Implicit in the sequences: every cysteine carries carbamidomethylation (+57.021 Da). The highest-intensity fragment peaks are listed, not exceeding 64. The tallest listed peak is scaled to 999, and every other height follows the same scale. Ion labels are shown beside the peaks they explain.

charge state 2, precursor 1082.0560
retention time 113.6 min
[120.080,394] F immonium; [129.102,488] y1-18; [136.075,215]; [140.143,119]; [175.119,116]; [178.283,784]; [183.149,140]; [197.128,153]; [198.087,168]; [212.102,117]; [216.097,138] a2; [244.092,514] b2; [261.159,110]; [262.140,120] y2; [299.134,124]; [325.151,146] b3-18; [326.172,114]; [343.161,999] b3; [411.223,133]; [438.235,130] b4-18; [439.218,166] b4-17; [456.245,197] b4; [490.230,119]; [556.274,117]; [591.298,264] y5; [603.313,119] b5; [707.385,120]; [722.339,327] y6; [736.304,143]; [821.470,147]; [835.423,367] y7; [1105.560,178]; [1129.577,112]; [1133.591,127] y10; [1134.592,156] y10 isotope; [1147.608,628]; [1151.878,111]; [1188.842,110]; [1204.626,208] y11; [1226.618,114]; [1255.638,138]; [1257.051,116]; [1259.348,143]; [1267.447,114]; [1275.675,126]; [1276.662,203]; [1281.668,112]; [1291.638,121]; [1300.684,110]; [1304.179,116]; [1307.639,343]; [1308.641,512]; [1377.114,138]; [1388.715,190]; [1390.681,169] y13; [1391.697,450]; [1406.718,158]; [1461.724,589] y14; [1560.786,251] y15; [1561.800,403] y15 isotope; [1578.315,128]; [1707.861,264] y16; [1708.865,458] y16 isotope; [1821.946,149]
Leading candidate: QDVIFVADAANAILMSLEDK - 99%
Modified residues: none; Mass error: +2.1 ppm; Share of listed intensity explained: 48%; Bonds covered: 12 of 19; From protein: HEAT repeat-containing protein 6 (HEATR6, Q6AI08); Protein positions: 849-868; Organism: Homo sapiens; Residues the ladder does not order: Q1-D2, D8-A9, N11-I13, S16-E18, D19-K20

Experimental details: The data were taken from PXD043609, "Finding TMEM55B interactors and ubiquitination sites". The sample was obtained from Homo sapiens. The protease used was trypsin. Acquisition details: instrument Orbitrap Fusion Lumos, fragmentation HCD.